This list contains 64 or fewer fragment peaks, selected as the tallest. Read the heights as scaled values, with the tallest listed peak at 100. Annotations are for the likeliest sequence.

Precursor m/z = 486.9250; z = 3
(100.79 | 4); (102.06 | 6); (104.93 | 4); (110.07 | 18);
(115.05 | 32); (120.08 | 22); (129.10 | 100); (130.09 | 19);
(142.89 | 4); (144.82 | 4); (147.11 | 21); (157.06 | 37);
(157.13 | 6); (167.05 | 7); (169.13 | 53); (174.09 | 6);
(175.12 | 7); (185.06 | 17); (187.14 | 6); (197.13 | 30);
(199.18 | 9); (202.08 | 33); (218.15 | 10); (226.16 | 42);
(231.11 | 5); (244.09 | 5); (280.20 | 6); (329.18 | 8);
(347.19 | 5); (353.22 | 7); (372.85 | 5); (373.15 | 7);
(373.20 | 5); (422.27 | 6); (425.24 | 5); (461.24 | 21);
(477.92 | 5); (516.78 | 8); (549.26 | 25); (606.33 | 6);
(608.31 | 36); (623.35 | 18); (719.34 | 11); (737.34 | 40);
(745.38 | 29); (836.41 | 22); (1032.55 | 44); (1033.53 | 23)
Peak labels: 102.06 (immonium E), 120.08 (immonium F), 129.10 (y1-H2O), 130.09 (y1-NH3), 147.11 (y1), 169.13 (internal PV-CO), 174.09 (a2), 185.06 (b2-NH3), 197.13 (internal PV), 202.08 (b2), 218.15 (y2), 226.16 (internal PK), 244.09 (internal NE), 329.18 (y3-H2O), 347.19 (y3), 425.24 (internal PVVE), 461.24 (y4), 516.78 (y9 2+), 606.33 (b6-NH3), 608.31 (y5), 623.35 (b6), 719.34 (y6-H2O), 737.34 (y6), 836.41 (y7), 1032.55 (y9)
Possible sequences: {"SNPKPVVEFNEAK": "firm, 99%"}
Modifications: none
Chemical formula: C65H103N17O21
Monoisotopic mass: 1457.7514 Da
Bonds covered: 9 of 12
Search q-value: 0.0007
Species: Verticillium dahliae
Observed mass: 1457.753 Da
Cleavage: one end was not made by the enzyme
Order not shown by the fragments: S1-N2, P3-K4, P5-V6

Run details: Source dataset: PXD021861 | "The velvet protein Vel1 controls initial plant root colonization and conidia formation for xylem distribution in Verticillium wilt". The sample was prepared from Verticillium dahliae JR2. Sample details: strain: JR2; material: mycelium; medium: potato dextrose medium; time: 72 h growth; extract: GFP-Trap affinity pull-down. The digesting enzyme was trypsin. The instrument was Q Exactive HF. Fragment peaks have been charge-reduced to 1+ wherever their charge could be determined.